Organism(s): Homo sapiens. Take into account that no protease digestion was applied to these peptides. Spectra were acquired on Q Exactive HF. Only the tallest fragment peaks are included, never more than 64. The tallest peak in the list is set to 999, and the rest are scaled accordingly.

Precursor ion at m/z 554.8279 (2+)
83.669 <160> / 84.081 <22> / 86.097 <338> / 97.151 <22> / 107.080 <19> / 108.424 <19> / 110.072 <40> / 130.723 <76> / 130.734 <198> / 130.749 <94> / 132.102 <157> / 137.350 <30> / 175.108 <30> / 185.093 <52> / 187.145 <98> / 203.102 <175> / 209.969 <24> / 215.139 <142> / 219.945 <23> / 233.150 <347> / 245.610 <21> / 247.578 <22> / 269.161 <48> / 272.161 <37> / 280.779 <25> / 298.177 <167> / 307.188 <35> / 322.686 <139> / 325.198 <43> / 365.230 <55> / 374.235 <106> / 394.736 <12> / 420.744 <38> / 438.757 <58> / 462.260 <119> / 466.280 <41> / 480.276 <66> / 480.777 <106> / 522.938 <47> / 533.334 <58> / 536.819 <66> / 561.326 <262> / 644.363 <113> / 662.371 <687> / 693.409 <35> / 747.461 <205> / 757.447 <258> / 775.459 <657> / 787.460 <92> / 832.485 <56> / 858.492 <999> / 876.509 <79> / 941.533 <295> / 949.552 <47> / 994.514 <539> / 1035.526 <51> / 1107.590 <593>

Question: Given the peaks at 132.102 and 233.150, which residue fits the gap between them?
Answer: A gap of 101.048 fits threonine (T), residue mass 101.048.

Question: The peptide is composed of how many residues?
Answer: It contains 10 residues.

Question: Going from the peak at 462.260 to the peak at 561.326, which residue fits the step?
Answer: The residue mass of valine (V) is 99.068, which matches the gap of 99.066.

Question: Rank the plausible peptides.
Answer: APRHVTLTTL
Confidence in the match: 99%

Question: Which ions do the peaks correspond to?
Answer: 86.097 -> imm. L/I; 110.072 -> imm. H; 132.102 -> y(1); 175.108 -> internal-TT-CO; 185.093 -> internal-TT-H2O; 203.102 -> internal-TT; 215.139 -> y(2)-H2O; 233.150 -> y(2); 272.161 -> b(5)-H2O 2+; 307.188 -> b(3)-H2O; 322.686 -> b(6)-H2O 2+; 325.198 -> b(3); 438.757 -> b(8) 2+; 462.260 -> b(4); 480.276 -> b(9)-H2O 2+; 533.334 -> a(5); 561.326 -> b(5); 644.363 -> b(6)-H2O; 662.371 -> b(6); 747.461 -> a(7); 757.447 -> b(7)-H2O; 775.459 -> b(7); 858.492 -> b(8)-H2O; 876.509 -> b(8)